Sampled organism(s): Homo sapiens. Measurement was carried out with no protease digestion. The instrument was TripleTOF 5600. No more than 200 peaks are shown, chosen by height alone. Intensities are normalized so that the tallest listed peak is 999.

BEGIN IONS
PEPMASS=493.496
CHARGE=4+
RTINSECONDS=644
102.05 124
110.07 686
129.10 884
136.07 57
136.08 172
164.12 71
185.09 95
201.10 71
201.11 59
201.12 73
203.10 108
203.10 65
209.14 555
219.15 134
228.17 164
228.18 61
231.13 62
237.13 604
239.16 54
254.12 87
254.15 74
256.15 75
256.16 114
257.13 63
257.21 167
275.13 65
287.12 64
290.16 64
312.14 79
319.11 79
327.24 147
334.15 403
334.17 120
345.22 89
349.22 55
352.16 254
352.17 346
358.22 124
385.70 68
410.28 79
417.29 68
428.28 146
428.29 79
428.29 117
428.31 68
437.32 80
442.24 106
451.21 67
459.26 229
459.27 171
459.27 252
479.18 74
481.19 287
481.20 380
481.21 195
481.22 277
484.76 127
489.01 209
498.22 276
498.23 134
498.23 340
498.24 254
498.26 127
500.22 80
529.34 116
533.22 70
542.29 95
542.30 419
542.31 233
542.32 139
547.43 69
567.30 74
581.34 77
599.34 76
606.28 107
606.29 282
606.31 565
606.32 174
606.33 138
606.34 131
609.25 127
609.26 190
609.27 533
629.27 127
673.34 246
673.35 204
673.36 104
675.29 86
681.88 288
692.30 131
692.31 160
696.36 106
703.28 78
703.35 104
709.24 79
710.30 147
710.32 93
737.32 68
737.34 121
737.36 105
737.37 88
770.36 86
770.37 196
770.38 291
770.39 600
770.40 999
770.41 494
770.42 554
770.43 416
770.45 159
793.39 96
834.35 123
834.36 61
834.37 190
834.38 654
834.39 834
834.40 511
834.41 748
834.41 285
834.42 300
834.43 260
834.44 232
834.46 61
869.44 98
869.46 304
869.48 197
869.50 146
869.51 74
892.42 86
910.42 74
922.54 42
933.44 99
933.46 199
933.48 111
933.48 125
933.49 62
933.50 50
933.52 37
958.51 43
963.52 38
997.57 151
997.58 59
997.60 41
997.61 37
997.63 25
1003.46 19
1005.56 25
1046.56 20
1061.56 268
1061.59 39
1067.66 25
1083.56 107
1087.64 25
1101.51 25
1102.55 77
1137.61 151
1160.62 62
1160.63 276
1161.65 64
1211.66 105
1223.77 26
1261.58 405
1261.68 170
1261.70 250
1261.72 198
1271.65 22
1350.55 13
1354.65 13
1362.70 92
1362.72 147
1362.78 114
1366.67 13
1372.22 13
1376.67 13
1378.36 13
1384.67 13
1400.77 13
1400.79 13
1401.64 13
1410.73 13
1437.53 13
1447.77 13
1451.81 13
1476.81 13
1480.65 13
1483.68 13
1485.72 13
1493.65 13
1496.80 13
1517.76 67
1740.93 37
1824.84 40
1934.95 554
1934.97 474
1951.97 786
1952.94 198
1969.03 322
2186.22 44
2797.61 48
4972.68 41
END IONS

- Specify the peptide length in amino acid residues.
  It contains 17 residues.

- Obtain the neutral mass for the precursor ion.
  The m/z less the proton mass (1.00728), all multiplied by 4, is 1969.955 Da.

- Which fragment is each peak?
  345.22 is y3, 459.27 is y4, 606.31 is y5, 737.34 is y6, 834.40 is y7, 933.46 is y8, 1061.56 is y9, 1160.63 is y10, 1261.68 is y11, 1362.72 is y12, 681.88 is y12++, 237.13 is b2, 352.17 is b3, 481.20 is b4, 609.27 is b5, 710.30 is b6, 910.42 is b8, 1137.61 is b10, 442.24 is y4-NH3, 542.30 is y5-CH4SO, 770.40 is y7-CH4SO, 869.46 is y8-CH4SO, 997.57 is y9-CH4SO, 673.35 is y12-NH3++, 737.36 is y13-NH3++, 334.15 is b3-H2O, 692.30 is b6-H2O, 892.42 is b8-H2O, 209.14 is a2, 489.01 is prec-H2O++++, 327.24 is internal-VKV, 428.29 is internal-TVKV, 102.05 is immonium E, 110.07 is immonium H, 1161.65 is y10 isotope

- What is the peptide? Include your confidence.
  HVDEQTTVKVPMM(ox)NRLG (very likely)

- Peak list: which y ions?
  y3, y4, y5, y6, y7, y8, y9, y10, y11 and y12.

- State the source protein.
  Alpha-1-antiproteinase (SERPINA1, P34955, Bos taurus), residues 231 to 247.

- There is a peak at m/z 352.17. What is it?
  The m/z 352.17 peak is b3, meaning the first 3 residues (HVD), charge 1+.